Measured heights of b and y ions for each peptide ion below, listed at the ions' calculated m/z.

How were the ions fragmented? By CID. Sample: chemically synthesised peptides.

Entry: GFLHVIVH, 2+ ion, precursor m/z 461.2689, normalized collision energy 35
156.077, 81 = y(1)
205.097, 23 = b(2)
228.124, 4 = b(4)++
234.152, 33 = y(4)++
255.145, 25 = y(2)
277.658, 2 = b(5)++
302.682, 63 = y(5)++
318.181, 9 = b(3)
359.224, 100 = y(6)++
368.229, 37 = y(3)
383.734, 11 = b(7)++
432.758, 27 = y(7)++
455.240, 45 = b(4)
467.298, 23 = y(4)
554.309, 30 = b(5)
604.357, 82 = y(5)
667.393, 28 = b(6)
717.441, 19 = y(6)
766.461, 78 = b(7)

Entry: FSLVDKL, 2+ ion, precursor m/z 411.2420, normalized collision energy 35
132.102, 5 = y(1)
235.108, 48 = b(2)
260.197, 5 = y(2)
294.192, 9 = y(5)++
337.708, 2 = y(6)++
345.695, 4 = b(6)++
348.192, 5 = b(3)
375.224, 20 = y(3)
447.260, 8 = b(4)
474.292, 45 = y(4)
562.287, 4 = b(5)
587.376, 100 = y(5)
674.408, 19 = y(6)
690.382, 15 = b(6)

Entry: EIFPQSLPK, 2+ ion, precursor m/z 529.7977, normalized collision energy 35
243.134, 11 = b(2)
244.166, 43 = y(2)
335.200, 82 = y(6)++
357.250, 11 = y(3)
390.202, 8 = b(3)
408.734, 62 = y(7)++
444.282, 15 = y(4)
465.276, 1 = y(8)++
572.340, 6 = y(5)
669.393, 100 = y(6)
815.430, 11 = b(7)
816.461, 44 = y(7)
929.545, 2 = y(8)

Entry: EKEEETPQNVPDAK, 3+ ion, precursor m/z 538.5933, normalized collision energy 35
215.618, 1 = y(4)++
218.150, 7 = y(2)
258.145, 1 = b(2)
322.174, 1 = y(6)++
333.177, 1 = y(3)
373.664, 3 = b(6)++
422.190, 3 = b(7)++
430.230, 55 = y(4)
434.730, 100 = y(8)++
485.254, 29 = y(9)++
486.219, 13 = b(8)++
516.230, 3 = b(4)
529.298, 32 = y(5)
592.775, 20 = b(10)++
614.296, 1 = y(11)++
641.302, 6 = b(11)++
643.341, 29 = y(6)
645.273, 9 = b(5)
678.818, 33 = y(12)++
698.815, 9 = b(12)++
734.334, 6 = b(13)++
746.320, 22 = b(6)
771.400, 3 = y(7)
868.452, 6 = y(8)

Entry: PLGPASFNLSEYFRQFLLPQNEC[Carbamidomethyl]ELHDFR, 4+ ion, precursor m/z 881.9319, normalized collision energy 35
268.166, 1 = b(3)
322.187, 13 = y(2)
436.255, 2 = b(5)
437.214, 5 = y(3)
482.214, 1 = y(11)+++
488.719, 3 = y(7)++
523.287, 2 = b(6)
574.273, 9 = y(4)
610.262, 3 = y(9)++
670.356, 2 = b(7)
687.357, 7 = y(5)
701.346, 2 = y(16)+++
722.817, 44 = y(11)++
750.369, 2 = y(17)+++
779.359, 9 = y(12)++
784.399, 3 = b(8)
790.399, 2 = b(14)++
804.723, 4 = y(18)+++
816.400, 6 = y(6)
835.901, 3 = y(13)++
847.737, 1 = y(19)+++
854.428, 8 = b(15)++
897.483, 2 = b(9)
909.436, 2 = y(14)++
914.443, 6 = y(21)+++
927.962, 9 = b(16)++
952.457, 9 = y(22)+++
973.465, 2 = y(15)++
976.431, 10 = y(7)
984.515, 16 = b(10)
1001.480, 15 = y(23)+++
1030.171, 2 = b(26)+++
1030.491, 25 = y(24)+++
1041.046, 27 = b(18)++
1051.516, 3 = y(16)++
1054.170, 7 = y(25)+++
1068.513, 44 = b(27)+++
1086.521, 34 = y(26)+++
1089.573, 3 = b(19)++
1105.473, 100 = y(8)
1113.557, 3 = b(11)
1117.536, 3 = b(28)+++
1125.050, 4 = y(17)++
1143.222, 10 = y(28)+++
1153.602, 4 = b(20)++
1206.581, 3 = y(18)++
1210.624, 2 = b(21)++
1219.516, 5 = y(9)
1275.145, 2 = b(22)++
1314.619, 5 = y(20)++
1371.161, 2 = y(21)++
1428.182, 2 = y(22)++
1444.627, 12 = y(11)
1501.716, 3 = y(23)++
1557.711, 1 = y(12)

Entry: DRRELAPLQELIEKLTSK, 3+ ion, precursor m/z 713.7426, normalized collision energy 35
234.145, 6 = y(2)
272.135, 2 = b(2)
279.143, 6 = b(4)++
335.193, 15 = y(3)
371.204, 9 = b(6)++
409.753, 2 = y(7)++
419.730, 2 = b(7)++
428.236, 4 = b(3)
448.277, 9 = y(4)
466.295, 2 = y(8)++
476.272, 6 = b(8)++
540.301, 19 = b(9)++
576.372, 15 = y(5)
594.845, 6 = y(10)++
604.823, 51 = b(10)++
651.387, 6 = y(11)++
661.365, 49 = b(11)++
670.363, 26 = b(5)
699.914, 19 = y(12)++
705.414, 11 = y(6)
717.907, 9 = b(12)++
735.432, 4 = y(13)++
741.400, 4 = b(6)
782.428, 100 = b(13)++
791.974, 13 = y(14)++
818.498, 17 = y(7)
838.453, 15 = b(7)
846.476, 81 = b(14)++
856.496, 6 = y(15)++
903.018, 34 = b(15)++
931.582, 30 = y(8)
934.546, 11 = y(16)++
951.537, 4 = b(8)
953.541, 21 = b(16)++
997.057, 17 = b(17)++
1060.625, 6 = y(9)
1188.683, 4 = y(10)
1398.820, 2 = y(12)

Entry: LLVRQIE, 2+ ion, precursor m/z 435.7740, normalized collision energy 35
148.060, 19 = y(1)
227.175, 43 = b(2)
261.145, 5 = y(2)
305.705, 4 = b(5)++
322.690, 2 = y(5)++
326.244, 6 = b(3)
362.247, 23 = b(6)++
379.232, 8 = y(6)++
389.203, 2 = y(3)
482.345, 4 = b(4)
545.304, 17 = y(4)
610.404, 12 = b(5)
644.373, 100 = y(5)
723.488, 54 = b(6)
757.457, 4 = y(6)